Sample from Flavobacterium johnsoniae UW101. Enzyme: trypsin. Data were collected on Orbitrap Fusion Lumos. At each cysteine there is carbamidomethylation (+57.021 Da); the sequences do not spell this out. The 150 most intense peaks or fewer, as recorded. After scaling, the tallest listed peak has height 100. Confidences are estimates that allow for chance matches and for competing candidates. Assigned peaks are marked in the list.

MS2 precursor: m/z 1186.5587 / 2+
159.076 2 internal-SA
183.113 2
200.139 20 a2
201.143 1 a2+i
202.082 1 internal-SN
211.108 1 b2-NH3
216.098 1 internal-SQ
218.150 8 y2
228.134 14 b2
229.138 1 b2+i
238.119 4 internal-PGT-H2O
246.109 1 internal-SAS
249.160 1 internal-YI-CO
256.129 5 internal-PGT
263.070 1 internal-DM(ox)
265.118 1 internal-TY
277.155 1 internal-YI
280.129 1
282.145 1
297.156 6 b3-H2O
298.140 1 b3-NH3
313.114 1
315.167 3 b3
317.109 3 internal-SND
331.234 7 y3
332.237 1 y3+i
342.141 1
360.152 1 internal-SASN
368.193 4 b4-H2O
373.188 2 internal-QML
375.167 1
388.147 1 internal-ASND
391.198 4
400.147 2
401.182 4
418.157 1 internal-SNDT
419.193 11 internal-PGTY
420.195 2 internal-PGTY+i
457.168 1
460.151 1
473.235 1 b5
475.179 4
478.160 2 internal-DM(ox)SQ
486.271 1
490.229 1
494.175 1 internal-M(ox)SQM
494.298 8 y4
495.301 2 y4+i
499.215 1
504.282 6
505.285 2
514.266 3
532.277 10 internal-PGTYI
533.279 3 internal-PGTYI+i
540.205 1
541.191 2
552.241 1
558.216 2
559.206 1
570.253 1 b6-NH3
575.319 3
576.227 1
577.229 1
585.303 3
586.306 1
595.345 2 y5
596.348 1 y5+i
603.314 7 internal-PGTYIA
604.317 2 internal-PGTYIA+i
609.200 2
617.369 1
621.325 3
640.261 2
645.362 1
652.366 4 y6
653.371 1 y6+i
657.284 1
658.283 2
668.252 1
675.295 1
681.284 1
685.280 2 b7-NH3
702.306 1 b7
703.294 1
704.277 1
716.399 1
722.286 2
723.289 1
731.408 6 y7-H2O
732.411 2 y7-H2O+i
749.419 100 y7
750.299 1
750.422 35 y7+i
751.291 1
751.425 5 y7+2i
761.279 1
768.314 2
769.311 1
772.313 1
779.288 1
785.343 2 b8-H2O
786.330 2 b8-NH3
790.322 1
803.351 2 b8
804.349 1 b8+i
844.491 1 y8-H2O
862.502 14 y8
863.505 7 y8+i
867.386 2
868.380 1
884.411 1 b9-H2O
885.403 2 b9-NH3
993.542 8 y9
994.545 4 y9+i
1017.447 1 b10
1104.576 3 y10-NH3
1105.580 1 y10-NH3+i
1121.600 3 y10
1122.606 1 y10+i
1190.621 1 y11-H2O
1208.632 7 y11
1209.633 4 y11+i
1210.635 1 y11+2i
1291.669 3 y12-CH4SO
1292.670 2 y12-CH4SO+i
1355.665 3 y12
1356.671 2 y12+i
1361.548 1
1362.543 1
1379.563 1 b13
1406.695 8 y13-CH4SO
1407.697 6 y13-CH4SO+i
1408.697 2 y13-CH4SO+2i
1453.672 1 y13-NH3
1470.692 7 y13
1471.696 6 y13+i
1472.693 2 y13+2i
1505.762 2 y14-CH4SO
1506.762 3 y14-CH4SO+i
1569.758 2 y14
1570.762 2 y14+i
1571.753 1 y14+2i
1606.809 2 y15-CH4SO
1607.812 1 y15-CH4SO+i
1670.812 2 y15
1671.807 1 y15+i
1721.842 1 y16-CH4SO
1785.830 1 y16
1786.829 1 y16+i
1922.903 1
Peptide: NISASNDTVDM(ox)SQMLPGTYIAK
Certainty: confident
Modifications: oxidation on M11 | Formula: C99H162N26O37S2 | Precursor mass error: -0.3 ppm | Share of listed intensity explained: 83% | Bonds covered: 18 of 21 | Neutral mass: 2371.103 Da | Residues whose order the peaks leave open: N1-I2, A4-S5, A21-K22